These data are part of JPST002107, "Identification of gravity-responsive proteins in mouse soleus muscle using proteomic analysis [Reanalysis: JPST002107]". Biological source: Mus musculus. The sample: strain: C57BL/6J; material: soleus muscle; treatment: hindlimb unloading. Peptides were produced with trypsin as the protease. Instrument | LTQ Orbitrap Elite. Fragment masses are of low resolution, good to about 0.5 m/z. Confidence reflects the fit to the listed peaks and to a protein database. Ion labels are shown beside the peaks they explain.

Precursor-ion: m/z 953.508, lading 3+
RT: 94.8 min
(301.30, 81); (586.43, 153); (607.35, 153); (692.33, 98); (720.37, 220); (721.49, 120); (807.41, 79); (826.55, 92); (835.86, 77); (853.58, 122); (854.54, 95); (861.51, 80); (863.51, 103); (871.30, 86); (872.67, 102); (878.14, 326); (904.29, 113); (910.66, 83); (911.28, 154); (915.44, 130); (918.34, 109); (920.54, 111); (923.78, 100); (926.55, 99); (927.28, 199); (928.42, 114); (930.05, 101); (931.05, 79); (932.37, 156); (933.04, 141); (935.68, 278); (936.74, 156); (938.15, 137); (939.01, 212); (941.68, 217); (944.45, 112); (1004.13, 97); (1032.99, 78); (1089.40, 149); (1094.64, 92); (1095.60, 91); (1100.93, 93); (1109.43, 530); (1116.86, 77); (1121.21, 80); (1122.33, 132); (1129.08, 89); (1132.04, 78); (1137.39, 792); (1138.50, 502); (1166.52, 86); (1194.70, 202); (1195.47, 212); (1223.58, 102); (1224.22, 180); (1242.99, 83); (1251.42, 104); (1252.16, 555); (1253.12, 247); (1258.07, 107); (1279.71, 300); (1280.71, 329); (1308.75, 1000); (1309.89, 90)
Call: no peptide assigned
Precursor neutral mass: 2857.502 Da